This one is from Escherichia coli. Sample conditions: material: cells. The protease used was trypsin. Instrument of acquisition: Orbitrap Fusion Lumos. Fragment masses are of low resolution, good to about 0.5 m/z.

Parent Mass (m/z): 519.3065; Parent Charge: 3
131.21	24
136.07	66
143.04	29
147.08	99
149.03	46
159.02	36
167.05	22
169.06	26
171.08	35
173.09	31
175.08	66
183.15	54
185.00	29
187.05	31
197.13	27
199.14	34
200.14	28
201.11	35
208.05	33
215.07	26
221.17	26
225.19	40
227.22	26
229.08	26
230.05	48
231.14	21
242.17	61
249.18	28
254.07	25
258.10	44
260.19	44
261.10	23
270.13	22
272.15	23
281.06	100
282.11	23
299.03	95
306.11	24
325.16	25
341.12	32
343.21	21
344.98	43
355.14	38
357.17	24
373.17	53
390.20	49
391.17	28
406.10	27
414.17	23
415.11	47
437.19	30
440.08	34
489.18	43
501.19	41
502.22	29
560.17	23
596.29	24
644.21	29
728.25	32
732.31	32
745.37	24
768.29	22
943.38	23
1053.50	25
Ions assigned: 147.08: y1 +K, 260.19: y2 +I, 644.21: y6, 745.37: y7 +T, 437.19: y8²⁺ +K, 242.17: b2 +LQ, 341.12: b3 +V, 373.17: y3 or y7²⁺, 406.10: y12³⁺ or b8²⁺
Candidates, best first: {"LQVDGGLKTGVDIIK": 0.99}
PTMs: none; Formula: C69H122N18O22; Precursor error: -0.3 ppm; Backbone bonds with an ion: 7 of 14; Species: Escherichia coli; Order not fixed by the main ion series: L1-Q2, D4-L7, G10-I13